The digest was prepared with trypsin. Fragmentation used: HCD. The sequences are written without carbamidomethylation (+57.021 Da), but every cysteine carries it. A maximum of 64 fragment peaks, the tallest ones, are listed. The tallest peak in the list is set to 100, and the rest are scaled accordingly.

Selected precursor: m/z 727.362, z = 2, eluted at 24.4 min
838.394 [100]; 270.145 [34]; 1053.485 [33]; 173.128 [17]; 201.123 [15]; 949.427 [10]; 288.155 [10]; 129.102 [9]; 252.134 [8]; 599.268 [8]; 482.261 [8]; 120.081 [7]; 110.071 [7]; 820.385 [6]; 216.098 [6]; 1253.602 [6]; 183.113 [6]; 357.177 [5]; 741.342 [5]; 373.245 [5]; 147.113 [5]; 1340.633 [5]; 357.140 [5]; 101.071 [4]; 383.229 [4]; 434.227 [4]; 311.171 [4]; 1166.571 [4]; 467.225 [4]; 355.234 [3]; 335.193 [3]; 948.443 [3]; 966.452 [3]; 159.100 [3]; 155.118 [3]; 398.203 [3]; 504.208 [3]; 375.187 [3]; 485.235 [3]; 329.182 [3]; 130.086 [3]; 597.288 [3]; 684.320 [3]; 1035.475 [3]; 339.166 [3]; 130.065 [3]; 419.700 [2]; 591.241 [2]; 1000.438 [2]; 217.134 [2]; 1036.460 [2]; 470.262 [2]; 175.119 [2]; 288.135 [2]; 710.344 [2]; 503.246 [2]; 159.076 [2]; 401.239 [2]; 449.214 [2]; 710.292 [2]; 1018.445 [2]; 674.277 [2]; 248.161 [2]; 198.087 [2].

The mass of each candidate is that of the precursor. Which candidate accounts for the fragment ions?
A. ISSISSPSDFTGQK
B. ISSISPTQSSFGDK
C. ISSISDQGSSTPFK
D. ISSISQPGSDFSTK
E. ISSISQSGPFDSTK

D, ISSISQPGSDFSTK.

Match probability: 99%
Matched peaks: y1 = 147.113; y2 = 248.161; y3 = 335.193; y4 = 482.261; y5 = 597.288; y6 = 684.320; y7 = 741.342; y8 = 838.394; y8++ = 419.700; y9 = 966.452; y10 = 1053.485; y11 = 1166.571; y12 = 1253.602; y13 = 1340.633; b2 = 201.123; b3 = 288.155; b4 = 401.239; y1-H2O = 129.102; y1-NH3 = 130.086; y8-H2O = 820.385; y9-H2O = 948.443; y9-NH3 = 949.427; y10-H2O = 1035.475; y10-NH3 = 1036.460; b2-H2O = 183.113; b3-H2O = 270.145; b4-H2O = 383.229; b5-H2O = 470.262; a2 = 173.128; a4 = 373.245; internal SQ-H2O = 198.087; internal SQ = 216.098; internal ISQ-H2O = 311.171; internal ISQ = 329.182; internal PGSD = 357.140; internal SSIS = 375.187; internal PGSDF = 504.208; internal PGSDFS = 591.241; Q immonium = 101.071; F immonium = 120.081